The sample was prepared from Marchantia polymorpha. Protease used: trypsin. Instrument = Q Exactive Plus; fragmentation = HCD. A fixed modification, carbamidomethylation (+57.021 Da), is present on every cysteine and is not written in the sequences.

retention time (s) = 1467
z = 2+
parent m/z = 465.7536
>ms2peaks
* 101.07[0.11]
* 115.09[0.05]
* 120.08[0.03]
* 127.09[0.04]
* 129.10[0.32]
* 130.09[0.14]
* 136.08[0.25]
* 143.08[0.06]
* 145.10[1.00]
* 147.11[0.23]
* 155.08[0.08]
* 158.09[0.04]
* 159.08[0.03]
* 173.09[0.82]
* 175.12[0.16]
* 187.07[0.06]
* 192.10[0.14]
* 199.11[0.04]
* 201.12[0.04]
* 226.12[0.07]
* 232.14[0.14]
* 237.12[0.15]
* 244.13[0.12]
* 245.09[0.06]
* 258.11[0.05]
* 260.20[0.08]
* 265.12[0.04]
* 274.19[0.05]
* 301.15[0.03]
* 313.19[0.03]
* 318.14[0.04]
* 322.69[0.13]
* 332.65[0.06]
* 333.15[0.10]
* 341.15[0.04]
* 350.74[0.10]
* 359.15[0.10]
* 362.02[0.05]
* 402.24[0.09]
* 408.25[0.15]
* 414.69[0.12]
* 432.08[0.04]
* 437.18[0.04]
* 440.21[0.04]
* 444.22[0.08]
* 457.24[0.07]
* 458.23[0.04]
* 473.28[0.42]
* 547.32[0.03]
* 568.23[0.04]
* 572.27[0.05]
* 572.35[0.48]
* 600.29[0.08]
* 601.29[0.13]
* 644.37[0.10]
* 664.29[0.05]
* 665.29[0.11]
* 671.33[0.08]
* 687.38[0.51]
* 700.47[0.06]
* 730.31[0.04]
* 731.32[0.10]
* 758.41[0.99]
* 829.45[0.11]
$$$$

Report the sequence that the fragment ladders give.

Charge 2+ and m/z 465.7536 put the neutral mass of the precursor at 929.493 Da.

Start at 19.018 (water plus a proton) and follow the y series from the C-terminus:
y1 175.12: +156.10 = R
y2 274.19: +99.07 = V
y3 402.24: +128.05 = Q
y4 473.28: +71.04 = A
y5 572.35: +99.07 = V
y6 687.38: +115.03 = D
y7 758.41: +71.03 = A
y8 829.45: +71.04 = A
MH+ exceeds the last y ion by 101.05, corresponding to T

The b ladder begins at 1.007 (a proton) and is read from the N-terminus:
b2 173.09: +172.08 = possibly A + T (order not shown)
b3 244.13: +71.04 = A
b4 359.15: +115.02 = D
b5 458.23: +99.08 = V

Matched to TAADVAQVR, 929.493 Da calc.

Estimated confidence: firm
What each peak is:
ion	m/z
y1 +R	175.12
y2 +V	274.19
y3 +Q	402.24
y4 +A	473.28
y5 +V	572.35
y6 +D	687.38
y7 +A	758.41
y8 +A	829.45
b2 +TA	173.09
b3 +A	244.13
b4 +D	359.15
b5 +V	458.23
y1-17	158.09
b2-18	155.08
b3-18	226.12
b4-18	341.15
b5-18	440.21
a2	145.10
p-17^2+	457.24
internal-AA-28	115.09
internal-AA	143.08
internal-AD-28	159.08
internal-AD	187.07
internal-AAD	258.11
immonium Q	101.07